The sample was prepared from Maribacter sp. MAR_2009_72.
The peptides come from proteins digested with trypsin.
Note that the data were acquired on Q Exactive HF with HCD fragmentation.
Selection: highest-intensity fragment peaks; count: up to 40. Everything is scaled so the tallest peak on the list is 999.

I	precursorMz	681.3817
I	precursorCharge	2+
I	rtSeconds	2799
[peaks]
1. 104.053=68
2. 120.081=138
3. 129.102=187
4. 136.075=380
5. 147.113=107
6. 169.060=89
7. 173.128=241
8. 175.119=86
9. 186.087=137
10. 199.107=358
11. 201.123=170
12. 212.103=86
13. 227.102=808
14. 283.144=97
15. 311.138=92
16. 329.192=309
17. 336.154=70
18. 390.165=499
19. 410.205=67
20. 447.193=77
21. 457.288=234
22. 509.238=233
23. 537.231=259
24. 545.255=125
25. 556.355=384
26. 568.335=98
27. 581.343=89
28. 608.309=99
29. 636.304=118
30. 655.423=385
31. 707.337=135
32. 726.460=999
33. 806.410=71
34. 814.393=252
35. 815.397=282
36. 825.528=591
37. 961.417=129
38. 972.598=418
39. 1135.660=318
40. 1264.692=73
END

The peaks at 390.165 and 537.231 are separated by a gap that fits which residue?
gap=147.066; residue=phenylalanine (F); residue mass=147.068

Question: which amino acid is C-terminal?
Arginine [R].

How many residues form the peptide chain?
A total of 12 residues.

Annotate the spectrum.
726.460: y7, 227.102: b2, 825.528: y8, 390.165: b3, 972.598: y9, 655.423: y6, 556.355: y5, 136.075: Imm-Y, 199.107: a2, 1135.660: y10, 329.192: y3, 537.231: b4, 457.288: y4, 509.238: a4, 120.081: Imm-F, 707.337: b6, 636.304: b5, 608.309: a5, 568.335: y10 2+, 283.144: int(YF-CO), 311.138: int(YF), 175.119: y1, 1264.692: y11, 806.410: b7, 410.205: int(YFV)

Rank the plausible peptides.
PEYFVAVVKPGR
Chance of being right: 99%

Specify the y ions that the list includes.
y1, y3, y4, y5, y6, y7, y8, y9, y10 and y11.

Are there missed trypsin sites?
No site was missed.

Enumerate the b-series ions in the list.
b2, b3, b4, b5, b6 and b7.

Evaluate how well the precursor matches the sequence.
-1.1 ppm, based on a calculated m/z of 681.3824.